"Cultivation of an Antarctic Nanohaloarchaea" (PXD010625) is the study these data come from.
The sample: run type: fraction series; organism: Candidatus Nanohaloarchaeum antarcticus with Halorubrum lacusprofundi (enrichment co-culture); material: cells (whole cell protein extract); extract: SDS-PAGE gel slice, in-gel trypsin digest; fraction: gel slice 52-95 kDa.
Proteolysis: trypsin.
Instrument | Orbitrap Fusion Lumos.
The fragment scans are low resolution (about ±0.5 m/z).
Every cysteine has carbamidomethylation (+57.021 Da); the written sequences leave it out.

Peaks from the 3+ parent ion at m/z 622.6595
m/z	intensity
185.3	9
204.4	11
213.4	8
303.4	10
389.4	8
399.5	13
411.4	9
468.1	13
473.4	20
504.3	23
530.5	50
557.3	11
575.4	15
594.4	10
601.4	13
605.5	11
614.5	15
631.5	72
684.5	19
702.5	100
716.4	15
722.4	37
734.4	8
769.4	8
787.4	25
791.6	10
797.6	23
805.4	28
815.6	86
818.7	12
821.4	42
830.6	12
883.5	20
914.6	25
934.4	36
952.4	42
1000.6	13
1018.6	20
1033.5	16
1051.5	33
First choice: ETPYGADAFVLATGGLVGK
P(correct): 99%
Close rivals: none found
Monoisotopic mass: 1864.9571 Da
Precursor error: -0.2 ppm
Share of listed intensity explained: 71%
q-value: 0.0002
Residues whose order the peaks leave open: E1-T2, P3-D7, G15-L16, G18-K19
Ions assigned:
- 204.4: y2
- 303.4: y3
- 473.4: y5
- 530.5: y6
- 631.5: y7
- 702.5: y8
- 815.6: y9
- 914.6: y10
- 818.7: y17^2+
- 734.4: b7
- 805.4: b8
- 952.4: b9
- 1051.5: b10
- 614.5: y7-NH3
- 684.5: y8-H2O
- 797.6: y9-H2O
- 213.4: b2-H2O
- 601.4: b6-H2O
- 716.4: b7-H2O
- 787.4: b8-H2O
- 934.4: b9-H2O
- 1033.5: b10-H2O
- 399.5: y9-H2O^2+ or y4-NH3